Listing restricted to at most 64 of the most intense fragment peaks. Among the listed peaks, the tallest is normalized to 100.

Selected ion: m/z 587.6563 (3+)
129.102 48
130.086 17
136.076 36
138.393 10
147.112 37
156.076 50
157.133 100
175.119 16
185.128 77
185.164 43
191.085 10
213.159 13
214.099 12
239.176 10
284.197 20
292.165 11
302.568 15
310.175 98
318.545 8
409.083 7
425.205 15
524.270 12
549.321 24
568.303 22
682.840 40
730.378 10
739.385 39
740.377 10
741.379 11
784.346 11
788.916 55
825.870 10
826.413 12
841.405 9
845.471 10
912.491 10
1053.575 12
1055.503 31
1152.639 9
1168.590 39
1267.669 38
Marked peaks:
| m/z | ion |
|---|---|
| 129.102 | y1-18 |
| 130.086 | y1-17 |
| 136.076 | imm(Y) |
| 147.112 | y1 |
| 157.133 | a2 |
| 185.128 | b2 |
| 185.164 | LV-28 internal |
| 213.159 | LV internal |
| 284.197 | b3 |
| 292.165 | y2-18 |
| 310.175 | y2 |
| 425.205 | y3 |
| 524.270 | y4 |
| 568.303 | y10^2 |
| 682.840 | y12^2 |
| 730.378 | y13-18^2 |
| 739.385 | y13^2 |
| 788.916 | y14^2 |
| 845.471 | y15^2 |
Putative IDs:
1. ALVINDGGRELVVDYK | very high
Modified residues: none
Elemental formula: C78H129N21O25
Mass error: +0.1 ppm
Bonds covered: 9 of 15
Taxon: Aspergillus brasiliensis
Order not shown by the fragments: N5-D6, G7-V12

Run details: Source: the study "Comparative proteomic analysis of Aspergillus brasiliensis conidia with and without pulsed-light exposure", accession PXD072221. Biological source: Aspergillus brasiliensis CBS 101740. Proteins briefly migrated in SDS-PAGE, excised as a single band, cysteines alkylated, trypsin digested; label-free LC-MS/MS on a Q Exactive HF. Recorded for this sample: strain: CBS 101740; material: conidia; treatment: pulsed light; dose: 1.24 J/cm2. The enzyme used for digestion was trypsin. The spectra were recorded on Q Exactive HF.